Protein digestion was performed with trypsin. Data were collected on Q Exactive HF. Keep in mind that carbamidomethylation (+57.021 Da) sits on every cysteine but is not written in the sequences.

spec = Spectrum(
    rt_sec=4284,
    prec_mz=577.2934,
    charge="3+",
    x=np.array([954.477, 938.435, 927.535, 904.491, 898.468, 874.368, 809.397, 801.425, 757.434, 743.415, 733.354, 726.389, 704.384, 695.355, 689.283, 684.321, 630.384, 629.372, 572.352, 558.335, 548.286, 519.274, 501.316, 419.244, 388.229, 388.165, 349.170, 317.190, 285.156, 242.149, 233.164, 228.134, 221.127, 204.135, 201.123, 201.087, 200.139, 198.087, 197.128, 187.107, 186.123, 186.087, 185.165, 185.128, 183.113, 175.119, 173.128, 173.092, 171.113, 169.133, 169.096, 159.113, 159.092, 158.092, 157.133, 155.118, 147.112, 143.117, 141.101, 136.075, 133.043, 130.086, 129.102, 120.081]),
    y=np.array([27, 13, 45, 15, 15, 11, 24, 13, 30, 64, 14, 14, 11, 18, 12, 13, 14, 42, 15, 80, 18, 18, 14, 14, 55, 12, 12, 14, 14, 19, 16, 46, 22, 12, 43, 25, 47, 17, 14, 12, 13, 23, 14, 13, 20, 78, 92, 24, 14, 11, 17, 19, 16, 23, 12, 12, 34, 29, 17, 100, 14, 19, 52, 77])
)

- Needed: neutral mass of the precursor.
  By the relation M = (m/z − 1.00728) × 3, M is 1728.858 Da.

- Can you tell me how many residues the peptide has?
  The peptide is 18 residues long.

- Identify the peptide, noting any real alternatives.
  MGAQTAEANINAGIAAAR
Chance of being right: 0.99

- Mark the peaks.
  y(1): 175.12
y(3): 317.19
y(4): 388.23
y(5): 501.32
y(6): 558.34
y(7): 629.37
y(8): 743.42
b(4): 388.17
b(7): 689.28
b(9): 874.37
y(1)-NH3: 158.09
y(8)-NH3: 726.39
internal-AGI: 242.15

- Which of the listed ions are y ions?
  y1, y3, y4, y5, y6, y7 and y8.

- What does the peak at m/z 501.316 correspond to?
  Assignment for m/z 501.316: y(5), i.e. the last 5 residues (IAAAR), charge 1+.

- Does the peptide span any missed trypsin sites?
  Count: 0.